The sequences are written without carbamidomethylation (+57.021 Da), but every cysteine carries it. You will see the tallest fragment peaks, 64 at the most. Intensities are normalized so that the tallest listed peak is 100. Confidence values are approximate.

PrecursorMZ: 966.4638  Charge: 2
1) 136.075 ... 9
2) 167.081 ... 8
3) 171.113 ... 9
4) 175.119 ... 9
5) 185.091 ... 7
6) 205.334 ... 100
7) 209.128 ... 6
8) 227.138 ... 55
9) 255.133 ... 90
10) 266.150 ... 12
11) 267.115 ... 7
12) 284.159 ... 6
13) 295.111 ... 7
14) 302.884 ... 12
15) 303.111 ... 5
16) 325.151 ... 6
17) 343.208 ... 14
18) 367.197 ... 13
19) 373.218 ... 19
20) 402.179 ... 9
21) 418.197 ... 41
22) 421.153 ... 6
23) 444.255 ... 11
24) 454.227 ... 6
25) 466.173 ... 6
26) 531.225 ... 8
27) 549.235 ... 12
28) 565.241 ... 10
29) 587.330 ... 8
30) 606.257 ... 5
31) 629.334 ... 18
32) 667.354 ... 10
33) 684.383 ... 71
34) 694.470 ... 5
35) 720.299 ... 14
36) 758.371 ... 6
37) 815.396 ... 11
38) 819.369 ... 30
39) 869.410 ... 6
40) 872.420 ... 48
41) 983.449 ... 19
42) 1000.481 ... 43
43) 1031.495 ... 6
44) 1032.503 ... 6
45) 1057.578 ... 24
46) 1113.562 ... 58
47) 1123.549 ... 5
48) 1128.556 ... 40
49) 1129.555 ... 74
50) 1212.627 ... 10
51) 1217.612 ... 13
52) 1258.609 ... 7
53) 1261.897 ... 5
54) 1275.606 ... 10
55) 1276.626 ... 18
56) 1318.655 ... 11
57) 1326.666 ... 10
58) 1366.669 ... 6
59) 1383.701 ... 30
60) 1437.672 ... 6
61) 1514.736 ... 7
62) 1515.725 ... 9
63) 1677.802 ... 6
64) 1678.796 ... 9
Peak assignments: y1+ +R (175.119); y3+ +PT (373.218); y4+ +A (444.255); y6+ +GQ (629.334); y7+ +E (758.371); y8+ +G (815.396); y9+ +G (872.420); y10+ +Q (1000.481); y11+ +I (1113.562); y12+ +V (1212.627); y13+ +N (1326.666); y14+ +G (1383.701); y15+ +M (1514.736); y16+ +Y (1677.802); b2+ +(+26.02)-EV (255.133); b3+ +Y (418.197); b4+ +M (549.235); b5+ +G (606.257); b6+ +N (720.299); b7+ +V (819.369); y10-NH3+ (983.449); y14-NH3+ (1366.669); b4-H2O+ (531.225); a2+ (227.138); internal YM-CO (267.115); internal YM (295.111); internal MGN (303.111); internal MGNV (402.179); internal YMGN (466.173); Y immonium (136.075); y16+ 13C (1678.796)
Rank 1: (+26.02)-EVYMGNVIQGGEGQAPTR
Certainty: 90%
Modifications: an acetaldehyde adduct on the N-terminus
Mass error: -4.0 ppm
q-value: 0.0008
Taxon: Mus musculus
Observed mass: 1930.913 Da

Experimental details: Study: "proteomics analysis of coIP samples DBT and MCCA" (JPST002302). The sample under study is from Mus musculus. The sample: genotype: wild type; treatment: IgG control pull-down. Proteins were cut into peptides with trypsin. Instrument and fragmentation method: Q Exactive, HCD.